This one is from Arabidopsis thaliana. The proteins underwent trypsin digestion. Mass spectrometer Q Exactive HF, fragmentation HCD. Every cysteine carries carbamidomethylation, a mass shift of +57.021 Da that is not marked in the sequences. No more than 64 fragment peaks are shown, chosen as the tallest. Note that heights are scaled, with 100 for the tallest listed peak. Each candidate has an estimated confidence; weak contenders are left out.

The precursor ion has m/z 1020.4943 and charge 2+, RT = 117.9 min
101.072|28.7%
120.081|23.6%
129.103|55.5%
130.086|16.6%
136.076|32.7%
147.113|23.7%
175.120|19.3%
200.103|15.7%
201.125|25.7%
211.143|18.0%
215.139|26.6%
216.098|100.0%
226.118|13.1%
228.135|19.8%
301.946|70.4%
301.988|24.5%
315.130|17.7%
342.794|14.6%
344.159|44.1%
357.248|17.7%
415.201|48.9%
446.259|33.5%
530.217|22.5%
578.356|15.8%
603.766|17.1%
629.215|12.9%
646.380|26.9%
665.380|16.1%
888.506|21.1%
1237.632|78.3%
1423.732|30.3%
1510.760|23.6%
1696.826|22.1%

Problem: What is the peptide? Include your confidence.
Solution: SQQADSSVDSFLESLGLEK, 99%

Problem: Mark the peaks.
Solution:
| m/z | ion |
|---|---|
| 101.072 | imm Q |
| 120.081 | imm F |
| 129.103 | y1-H2O |
| 130.086 | y1-NH3 |
| 147.113 | y1 |
| 200.103 | internal QA |
| 201.125 | internal SL |
| 216.098 | b2 |
| 315.130 | internal QAD |
| 344.159 | b3 |
| 446.259 | y4 |
| 530.217 | b5 |
| 646.380 | y6 |
| 888.506 | y8 |
| 1237.632 | y11 |
| 1423.732 | y13 |
| 1510.760 | y14 |
| 1696.826 | y16 |

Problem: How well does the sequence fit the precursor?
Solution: We calculate m/z 1020.4920, so the error is +2.2 ppm.

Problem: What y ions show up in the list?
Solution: y1, y4, y6, y8, y11, y13, y14 and y16.

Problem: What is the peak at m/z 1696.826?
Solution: The ion at m/z 1696.826 is y16, corresponding to the last 16 residues (ADSSVDSFLESLGLEK), charge 1+.

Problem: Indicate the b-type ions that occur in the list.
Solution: b2, b3 and b5.